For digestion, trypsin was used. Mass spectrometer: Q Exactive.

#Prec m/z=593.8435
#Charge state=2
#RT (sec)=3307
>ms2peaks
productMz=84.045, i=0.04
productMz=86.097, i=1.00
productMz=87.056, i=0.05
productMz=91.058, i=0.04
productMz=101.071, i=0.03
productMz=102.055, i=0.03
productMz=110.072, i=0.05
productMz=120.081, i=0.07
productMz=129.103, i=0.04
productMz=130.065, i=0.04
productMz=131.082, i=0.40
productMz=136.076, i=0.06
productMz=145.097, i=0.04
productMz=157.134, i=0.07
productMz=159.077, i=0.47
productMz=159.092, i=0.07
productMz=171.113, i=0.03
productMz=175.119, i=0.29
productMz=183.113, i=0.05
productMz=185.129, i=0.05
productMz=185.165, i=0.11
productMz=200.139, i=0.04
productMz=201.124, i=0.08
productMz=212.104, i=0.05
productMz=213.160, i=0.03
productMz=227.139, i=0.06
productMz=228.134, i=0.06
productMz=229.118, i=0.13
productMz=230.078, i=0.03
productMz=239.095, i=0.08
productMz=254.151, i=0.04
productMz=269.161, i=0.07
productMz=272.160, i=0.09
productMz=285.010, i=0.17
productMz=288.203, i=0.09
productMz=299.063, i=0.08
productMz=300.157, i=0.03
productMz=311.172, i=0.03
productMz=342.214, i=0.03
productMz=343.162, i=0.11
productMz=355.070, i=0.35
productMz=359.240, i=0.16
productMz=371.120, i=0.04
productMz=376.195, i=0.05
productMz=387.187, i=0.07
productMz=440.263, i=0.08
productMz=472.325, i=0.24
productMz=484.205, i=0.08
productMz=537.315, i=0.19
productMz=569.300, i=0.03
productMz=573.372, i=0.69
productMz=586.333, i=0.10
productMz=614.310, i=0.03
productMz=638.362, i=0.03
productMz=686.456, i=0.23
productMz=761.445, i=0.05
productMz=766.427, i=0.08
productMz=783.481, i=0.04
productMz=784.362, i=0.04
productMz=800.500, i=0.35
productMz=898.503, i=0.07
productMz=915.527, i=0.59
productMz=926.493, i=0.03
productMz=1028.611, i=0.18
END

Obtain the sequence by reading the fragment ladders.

The precursor, m/z 593.8435 with charge state 2+, has neutral mass 1185.672 Da.

y series read C-terminus first; origin at water plus a proton (19.018):
y1 175.119: +156.101 = R
y2 288.203: +113.084 = L/I
y3 359.240: +71.037 = A
y4 472.325: +113.085 = L/I
y5 573.372: +101.047 = T
y6 686.456: +113.084 = L/I
y7 800.500: +114.044 = N
y8 915.527: +115.027 = D
y9 1028.611: +113.084 = L/I
Remainder from the last y ion to MH+: 158.07 = a gap (could be A + S, or G + T, in either order)

Stepping through the b ions from the N-terminus, beginning from a proton (1.007):
b2 159.077: +158.070 = a gap (could be A + S, or G + T, in either order)
b3 272.160: +113.083 = L/I
b4 387.187: +115.027 = D
b6 614.310: +227.123 = a gap (could be A + R, or L/I + N, or Q + V, in either order)

What the steps support is [158.070 Da]LDNLTLALR; they leave the rest open. L stands for leucine or isoleucine, which have the same mass.

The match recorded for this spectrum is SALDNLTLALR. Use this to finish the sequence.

Gap 158.070 -> SA (158.069)
Total: 1185.672 Da calculated, 1185.672 Da from the precursor.

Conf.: 0.99
Identified fragments: {"86.097": "immonium L/I", "87.056": "immonium N", "131.082": "a2", "157.134": "int(AL-CO)", "159.077": "b2", "175.119": "y1", "185.129": "int(AL)", "200.139": "int(NL-CO)", "201.124": "int(LD-CO)", "228.134": "int(NL)", "229.118": "int(LD)", "230.078": "int(DN)", "254.151": "b3-H2O", "272.160": "b3", "288.203": "y2", "300.157": "int(ALD)", "342.214": "y3-NH3", "343.162": "int(LDN)", "359.240": "y3", "387.187": "b4", "472.325": "y4", "484.205": "b5-NH3", "573.372": "y5", "614.310": "b6", "686.456": "y6", "783.481": "y7-NH3", "800.500": "y7", "898.503": "y8-NH3", "915.527": "y8", "1028.611": "y9"}